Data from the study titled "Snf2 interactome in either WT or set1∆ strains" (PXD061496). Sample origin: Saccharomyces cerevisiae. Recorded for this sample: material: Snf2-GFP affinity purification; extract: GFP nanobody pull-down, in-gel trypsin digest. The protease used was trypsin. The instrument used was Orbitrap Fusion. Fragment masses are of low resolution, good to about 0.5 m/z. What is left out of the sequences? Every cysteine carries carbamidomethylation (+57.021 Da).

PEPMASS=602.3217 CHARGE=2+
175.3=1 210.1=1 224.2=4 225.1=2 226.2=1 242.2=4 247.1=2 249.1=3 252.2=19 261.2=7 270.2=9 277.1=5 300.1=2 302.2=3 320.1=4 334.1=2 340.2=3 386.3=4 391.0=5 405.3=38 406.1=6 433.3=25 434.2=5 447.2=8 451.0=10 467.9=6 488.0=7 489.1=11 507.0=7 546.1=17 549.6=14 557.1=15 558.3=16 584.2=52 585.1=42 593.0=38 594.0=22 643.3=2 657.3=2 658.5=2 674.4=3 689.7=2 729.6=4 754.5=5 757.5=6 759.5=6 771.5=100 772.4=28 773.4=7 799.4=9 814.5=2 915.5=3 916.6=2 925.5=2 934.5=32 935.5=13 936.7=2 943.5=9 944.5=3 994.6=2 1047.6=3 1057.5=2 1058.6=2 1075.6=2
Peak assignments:
771.5,y7+
405.3,a3+
593.0,parent-H2O++
934.5,y8+
772.4,y7+ iso1
433.3,b3+
252.2,b2-H2O+
546.1,y5+
935.5,y8+ iso1
943.5,b8+
270.2,b2+
447.2,y4+
261.2,y2+
467.9,y8++
757.5,b6+
434.2,b3+ iso1
754.5,y7-NH3+
242.2,a2+
386.3,y7++
729.6,a6+
674.4,y6+
944.5,b8+ iso1
1047.6,y9+
915.5,a8+
658.5,b5+
1057.5,b9+
925.5,b8-H2O+
814.5,b7+
Top hit: [+27.9949]-KIYPQVGENK (weak); alternatively K[+27.9949]IYPQVGENK (very weak)
The site of the modification is ambiguous.
Precursor neutral mass: 1202.629 Da